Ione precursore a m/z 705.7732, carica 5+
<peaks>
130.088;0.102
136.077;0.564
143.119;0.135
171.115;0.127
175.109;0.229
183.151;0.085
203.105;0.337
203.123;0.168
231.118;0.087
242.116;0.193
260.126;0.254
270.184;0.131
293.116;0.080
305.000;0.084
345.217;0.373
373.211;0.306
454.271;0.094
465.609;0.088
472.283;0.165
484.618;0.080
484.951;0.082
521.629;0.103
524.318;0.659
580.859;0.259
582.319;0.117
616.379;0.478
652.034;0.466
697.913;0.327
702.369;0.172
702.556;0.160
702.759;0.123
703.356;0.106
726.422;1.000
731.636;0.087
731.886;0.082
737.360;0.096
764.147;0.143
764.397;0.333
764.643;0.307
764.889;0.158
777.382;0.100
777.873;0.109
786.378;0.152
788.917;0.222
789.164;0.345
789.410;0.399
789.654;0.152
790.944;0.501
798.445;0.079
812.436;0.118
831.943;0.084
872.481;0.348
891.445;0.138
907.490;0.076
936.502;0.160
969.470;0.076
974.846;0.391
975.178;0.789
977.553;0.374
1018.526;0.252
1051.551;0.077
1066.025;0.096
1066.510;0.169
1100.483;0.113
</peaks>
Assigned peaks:
- 524.32: y9++
- 580.86: y10++ +L
- 616.38: y11++ +A
- 697.91: y12++ +Y
- 465.61: y12+++
- 726.42: y13++ +G
- 484.62: y13+++
- 790.94: y14++ +E
- 872.48: y15++ +Y
- 977.55: y17++ +PI
- 652.03: y17+++
- 907.49: y25+++
- 936.50: y26+++ +S
- 974.85: y27+++ +D
- 1018.53: y28+++ +M
- 1051.55: y29+++ +V
- 203.11: b2 +TT
- 260.13: b3 +G
- 373.21: b4 +I
- 472.28: b5 +V
- 786.38: b16++
- 891.45: b18++ +PI
- 1066.03: b21++ +YEG
- 242.12: b3-H2O
- 454.27: b5-H2O
- 777.38: b16-H2O++
- 175.11: a2
- 345.22: a4
- 702.37: p-NH3^5
- 143.12: int(GI-CO)
- 171.12: int(GI)
- 203.12: int(VM-CO)
- 231.12: int(VM)
- 270.18: int(GIV)
- 293.12: int(YE)
- 136.08: immonium Y
- 484.95: y13+++ 13C
- 975.18: y27+++ 13C
Match: TTGIVMDSGDGVTHTVPIYEGYALPHAILRLDL
Confidence: 0.90
Close rivals: none close
Mods: none; Molecular formula: C158H250N40O49S; Error: +7.8 ppm; Matched intensity: 72%; Neutral mass: 3523.830 Da

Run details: The sample was obtained from Homo sapiens. Fragment ions were generated by HCD.